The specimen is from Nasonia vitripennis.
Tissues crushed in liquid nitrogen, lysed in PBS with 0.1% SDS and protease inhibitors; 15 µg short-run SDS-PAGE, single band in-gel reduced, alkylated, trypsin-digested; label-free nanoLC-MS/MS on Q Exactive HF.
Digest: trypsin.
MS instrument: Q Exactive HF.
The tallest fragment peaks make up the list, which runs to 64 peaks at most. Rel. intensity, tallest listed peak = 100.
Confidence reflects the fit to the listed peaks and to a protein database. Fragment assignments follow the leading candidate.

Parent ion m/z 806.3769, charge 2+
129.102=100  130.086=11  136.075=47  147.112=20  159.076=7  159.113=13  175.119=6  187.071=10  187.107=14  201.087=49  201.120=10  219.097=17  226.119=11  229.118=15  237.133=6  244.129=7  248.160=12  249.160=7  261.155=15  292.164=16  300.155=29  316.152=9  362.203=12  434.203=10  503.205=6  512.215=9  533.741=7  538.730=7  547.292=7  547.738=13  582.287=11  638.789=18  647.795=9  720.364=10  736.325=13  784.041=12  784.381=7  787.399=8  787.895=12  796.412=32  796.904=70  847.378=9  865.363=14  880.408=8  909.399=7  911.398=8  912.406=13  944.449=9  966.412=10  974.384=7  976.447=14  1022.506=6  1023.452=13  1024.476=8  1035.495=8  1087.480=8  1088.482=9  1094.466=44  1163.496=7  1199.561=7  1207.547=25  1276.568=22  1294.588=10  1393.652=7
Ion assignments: y(2)-H2O = 201.087; y(2) = 219.097; b(2) = 237.133; y(3)-H2O = 300.155; int. SVE = 316.152; b(10)-H2O²⁺ = 503.205; b(10)²⁺ = 512.215; b(11)-H2O²⁺ = 538.730; b(11)²⁺ = 547.738; b(13)-H2O²⁺ = 638.789; b(13)²⁺ = 647.795; b(7) = 736.325; b(8) = 865.363; b(9) = 966.412; b(11) = 1094.466; b(12) = 1207.547; b(13)-H2O = 1276.568; b(13) = 1294.588; b(14) = 1393.652
Assignment: VHNGPC(+57.02)AETGAISVEA
Conf.: 0.99
Modified residues: carbamidomethylation on C6
Formula: C66H106N20O25S
Calculated mass: 1610.7359 Da
Precursor mass error: +2.1 ppm
Observed mass: 1610.739 Da
Residues the ladder does not order: V1-H2, N3-A7, E15-A16